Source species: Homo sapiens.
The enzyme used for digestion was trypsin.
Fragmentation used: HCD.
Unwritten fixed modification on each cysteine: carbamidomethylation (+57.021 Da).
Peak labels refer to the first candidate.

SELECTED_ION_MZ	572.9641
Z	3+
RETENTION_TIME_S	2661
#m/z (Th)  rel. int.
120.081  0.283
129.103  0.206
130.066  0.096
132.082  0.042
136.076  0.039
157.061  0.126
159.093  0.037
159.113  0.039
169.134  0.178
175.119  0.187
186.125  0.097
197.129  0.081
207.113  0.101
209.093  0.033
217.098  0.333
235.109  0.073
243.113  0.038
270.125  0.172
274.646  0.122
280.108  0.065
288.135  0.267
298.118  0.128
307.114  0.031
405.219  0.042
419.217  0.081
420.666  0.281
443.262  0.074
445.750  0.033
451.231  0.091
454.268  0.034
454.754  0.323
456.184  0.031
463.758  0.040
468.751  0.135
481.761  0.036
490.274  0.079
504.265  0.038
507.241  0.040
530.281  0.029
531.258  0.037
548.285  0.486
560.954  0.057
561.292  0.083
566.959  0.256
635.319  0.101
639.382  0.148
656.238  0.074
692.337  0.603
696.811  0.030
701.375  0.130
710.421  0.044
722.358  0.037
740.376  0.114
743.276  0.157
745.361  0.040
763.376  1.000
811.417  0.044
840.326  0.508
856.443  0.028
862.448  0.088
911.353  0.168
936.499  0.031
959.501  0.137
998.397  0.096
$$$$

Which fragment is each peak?
mz,ion
175.119,y1 +R
451.231,y3 +FE
548.285,y4 +P
274.646,y4^2+
635.319,y5 +S
692.337,y6 +G
763.376,y7 +A
862.448,y8 +V
959.501,y9 +P
701.375,y13^2+
531.258,y4-17
745.361,y7-18
298.118,b2-18
740.376,b6-18
419.217,b7-18^2+
936.499,b8-18
468.751,b8-18^2+
288.135,a2
566.959,p-18^3+
169.134,PV-28 internal
186.125,GK internal
197.129,PV internal
443.262,GKKE internal
454.268,KEPV internal
120.081,immonium F
159.093,immonium W

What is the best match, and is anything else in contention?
{"EWGKKEPVAGSPFER": 0.99}

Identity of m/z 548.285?
m/z 548.285 is due to y4, that is, the last 4 residues (PFER), charge 1+.

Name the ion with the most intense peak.
The signal at m/z 763.376 is annotated y7: the last 7 residues (AGSPFER), charge 1+.